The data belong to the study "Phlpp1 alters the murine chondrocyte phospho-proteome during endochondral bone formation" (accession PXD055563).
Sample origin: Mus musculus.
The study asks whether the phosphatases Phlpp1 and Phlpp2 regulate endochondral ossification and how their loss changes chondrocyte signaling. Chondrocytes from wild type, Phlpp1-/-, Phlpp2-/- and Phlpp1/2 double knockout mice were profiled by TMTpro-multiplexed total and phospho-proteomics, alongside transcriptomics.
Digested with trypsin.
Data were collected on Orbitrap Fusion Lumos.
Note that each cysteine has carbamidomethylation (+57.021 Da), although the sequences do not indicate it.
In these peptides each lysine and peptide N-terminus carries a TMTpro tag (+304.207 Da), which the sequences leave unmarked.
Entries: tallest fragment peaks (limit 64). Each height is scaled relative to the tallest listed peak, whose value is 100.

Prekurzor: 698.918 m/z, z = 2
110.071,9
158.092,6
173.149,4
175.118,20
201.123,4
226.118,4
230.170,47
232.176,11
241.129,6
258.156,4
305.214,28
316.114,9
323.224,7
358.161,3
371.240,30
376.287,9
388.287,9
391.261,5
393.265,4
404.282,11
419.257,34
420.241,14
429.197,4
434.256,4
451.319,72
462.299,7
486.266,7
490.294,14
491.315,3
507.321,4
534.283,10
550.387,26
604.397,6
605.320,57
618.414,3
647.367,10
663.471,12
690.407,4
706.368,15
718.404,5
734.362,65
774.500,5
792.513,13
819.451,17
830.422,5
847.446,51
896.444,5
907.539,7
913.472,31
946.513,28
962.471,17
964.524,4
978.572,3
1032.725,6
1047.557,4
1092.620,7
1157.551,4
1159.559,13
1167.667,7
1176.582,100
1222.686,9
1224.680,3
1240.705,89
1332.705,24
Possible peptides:
- NADELVK (0.99)
Calculated mass: 1395.8219 Da
Matched intensity: 46%
Source protein: T-complex protein 1 subunit alpha (Tcp1, P11983)
Taxon: Mus musculus
Observed mass: 1395.821 Da
Order taken from the database: none
Explained peaks:
110.071,9 n/a
158.092,6 n/a
173.149,4 n/a
175.118,20 n/a
201.123,4 n/a
226.118,4 n/a
230.170,47 n/a
232.176,11 n/a
241.129,6 n/a
258.156,4 n/a
305.214,28 whole tag
316.114,9 internal-ADE
323.224,7 n/a
358.161,3 internal-DEL
371.240,30 n/a
376.287,9 n/a
388.287,9 n/a
391.261,5 a1
393.265,4 n/a
404.282,11 n/a
419.257,34 b1
420.241,14 n/a
429.197,4 internal-ADEL
434.256,4 n/a
451.319,72 y1
462.299,7 a2
486.266,7 n/a
490.294,14 b2
491.315,3 n/a
507.321,4 n/a
534.283,10 n/a
550.387,26 y2
604.397,6 n/a
605.320,57 b3
618.414,3 n/a
647.367,10 n/a
663.471,12 y3
690.407,4 parent-NH3^2+
706.368,15 a4
718.404,5 n/a
734.362,65 b4
774.500,5 y4-H2O
792.513,13 y4
819.451,17 a5
830.422,5 b5-NH3
847.446,51 b5
896.444,5 n/a
907.539,7 y5
913.472,31 n/a
946.513,28 b6
962.471,17 n/a
964.524,4 n/a
978.572,3 y6
1032.725,6 n/a
1047.557,4 n/a
1092.620,7 n/a
1157.551,4 n/a
1159.559,13 n/a
1167.667,7 n/a
1176.582,100 n/a
1222.686,9 n/a
1224.680,3 n/a
1240.705,89 n/a
1332.705,24 n/a